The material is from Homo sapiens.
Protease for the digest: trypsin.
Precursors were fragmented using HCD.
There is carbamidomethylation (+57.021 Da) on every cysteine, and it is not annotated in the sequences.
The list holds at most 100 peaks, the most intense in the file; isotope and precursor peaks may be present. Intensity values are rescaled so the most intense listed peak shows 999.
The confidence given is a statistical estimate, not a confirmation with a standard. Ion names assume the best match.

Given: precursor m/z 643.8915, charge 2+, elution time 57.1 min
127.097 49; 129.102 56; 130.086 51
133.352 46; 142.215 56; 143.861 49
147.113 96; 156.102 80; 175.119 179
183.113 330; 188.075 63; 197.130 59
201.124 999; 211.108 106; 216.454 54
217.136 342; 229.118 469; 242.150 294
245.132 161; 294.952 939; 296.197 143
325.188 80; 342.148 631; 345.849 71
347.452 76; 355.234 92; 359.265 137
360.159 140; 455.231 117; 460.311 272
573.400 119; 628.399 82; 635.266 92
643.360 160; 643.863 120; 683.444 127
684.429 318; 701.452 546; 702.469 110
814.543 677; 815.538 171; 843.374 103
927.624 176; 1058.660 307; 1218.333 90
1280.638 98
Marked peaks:
m/z 147.11: y1+ +K
m/z 359.27: y3+ +VI
m/z 460.31: y4+ +T
m/z 573.40: y5+ +L
m/z 701.45: y6+ +Q
m/z 814.54: y7+ +L
m/z 927.62: y8+ +L
m/z 1058.66: y9+ +M
m/z 229.12: b2+ +EV
m/z 360.16: b3+ +M
m/z 129.10: y1-H2O+
m/z 130.09: y1-NH3+
m/z 683.44: y6-H2O+
m/z 684.43: y6-NH3+
m/z 211.11: b2-H2O+
m/z 342.15: b3-H2O+
m/z 455.23: b4-H2O+
m/z 201.12: a2+
m/z 217.14: internal-ML-CO
m/z 242.15: internal-LQ
m/z 245.13: internal-ML
m/z 355.23: internal-LLQ
Assignment: EVMLLQLTVIK [99%]
PTMs: none
Chemical formula: C59H107N13O16S
Theoretical neutral mass: 1285.7679 Da
Matched intensity: 65%
Cleavages seen: 8 of 10
From protein: Protein Lines homolog 1 (LINS1, Q8NG48)
Position in protein: 87-97
Taxon: Homo sapiens
Neutral mass: 1285.768 Da